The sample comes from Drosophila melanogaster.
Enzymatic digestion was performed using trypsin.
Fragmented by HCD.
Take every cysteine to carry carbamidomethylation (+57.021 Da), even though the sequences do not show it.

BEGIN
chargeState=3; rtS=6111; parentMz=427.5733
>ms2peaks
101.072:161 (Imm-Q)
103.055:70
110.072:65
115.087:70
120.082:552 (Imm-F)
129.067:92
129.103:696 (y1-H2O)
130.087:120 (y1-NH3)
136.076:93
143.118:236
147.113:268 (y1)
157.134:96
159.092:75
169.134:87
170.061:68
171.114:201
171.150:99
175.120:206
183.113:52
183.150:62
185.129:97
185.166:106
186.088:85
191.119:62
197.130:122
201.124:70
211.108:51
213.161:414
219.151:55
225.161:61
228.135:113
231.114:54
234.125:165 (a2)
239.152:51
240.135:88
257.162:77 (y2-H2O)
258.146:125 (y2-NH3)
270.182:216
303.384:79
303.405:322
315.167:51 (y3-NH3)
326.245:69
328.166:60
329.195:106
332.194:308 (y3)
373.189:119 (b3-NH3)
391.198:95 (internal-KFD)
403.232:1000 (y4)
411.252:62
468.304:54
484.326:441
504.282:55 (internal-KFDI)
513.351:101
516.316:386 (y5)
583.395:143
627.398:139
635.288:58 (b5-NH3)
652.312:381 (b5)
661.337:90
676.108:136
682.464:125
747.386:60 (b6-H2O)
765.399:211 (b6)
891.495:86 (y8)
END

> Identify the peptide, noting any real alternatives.
NFKFDIIAGQK (prob. 0.99)

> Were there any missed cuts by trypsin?
Yes, 1: after K3.